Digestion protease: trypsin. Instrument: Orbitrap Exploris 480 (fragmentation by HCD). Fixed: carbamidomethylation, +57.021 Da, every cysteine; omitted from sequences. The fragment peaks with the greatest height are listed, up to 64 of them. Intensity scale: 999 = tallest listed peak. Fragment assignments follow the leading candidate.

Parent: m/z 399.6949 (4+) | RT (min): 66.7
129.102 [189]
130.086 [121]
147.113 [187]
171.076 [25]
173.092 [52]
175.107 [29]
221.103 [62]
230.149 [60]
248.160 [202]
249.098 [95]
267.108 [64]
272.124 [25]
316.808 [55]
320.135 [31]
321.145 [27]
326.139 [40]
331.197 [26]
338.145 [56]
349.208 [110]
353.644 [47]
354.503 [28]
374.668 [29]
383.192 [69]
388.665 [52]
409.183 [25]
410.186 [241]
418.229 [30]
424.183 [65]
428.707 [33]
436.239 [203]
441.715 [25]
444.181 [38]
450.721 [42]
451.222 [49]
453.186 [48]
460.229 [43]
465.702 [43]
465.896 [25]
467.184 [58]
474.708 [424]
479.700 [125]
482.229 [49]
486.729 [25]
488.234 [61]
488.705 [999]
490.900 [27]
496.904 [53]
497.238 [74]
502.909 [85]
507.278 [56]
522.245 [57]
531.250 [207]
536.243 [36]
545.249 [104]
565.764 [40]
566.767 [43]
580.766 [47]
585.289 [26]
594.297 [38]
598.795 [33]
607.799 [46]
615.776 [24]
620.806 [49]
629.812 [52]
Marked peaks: 147.113 = y1+, 248.160 = y2+, 349.208 = y3+, 175.107 = y3++, 436.239 = y4+, 507.278 = y5+, 450.721 = y8++, 594.297 = y11++, 629.812 = y12++, 465.896 = y13+++, 338.145 = b3+, 409.183 = b4+, 488.705 = b9++, 545.249 = b10++, 580.766 = b11++, 129.102 = y1-H2O+, 130.086 = y1-NH3+, 230.149 = y2-H2O+, 331.197 = y3-H2O+, 418.229 = y4-H2O+, 441.715 = y8-H2O++, 585.289 = y11-H2O++, 620.806 = y12-H2O++, 320.135 = b3-H2O+, 479.700 = b9-H2O++, 536.243 = b10-H2O++, 173.092 = a2+, 249.098 = internal EH-H2O, 267.108 = internal EH, 451.222 = y8++ isotope
Possible sequences: {"AEHASSLLELASTTK, carrying a calcium ion in place of two protons (+37.947 Da) at an undetermined site": 0.90}
Observed mass: 1594.750 Da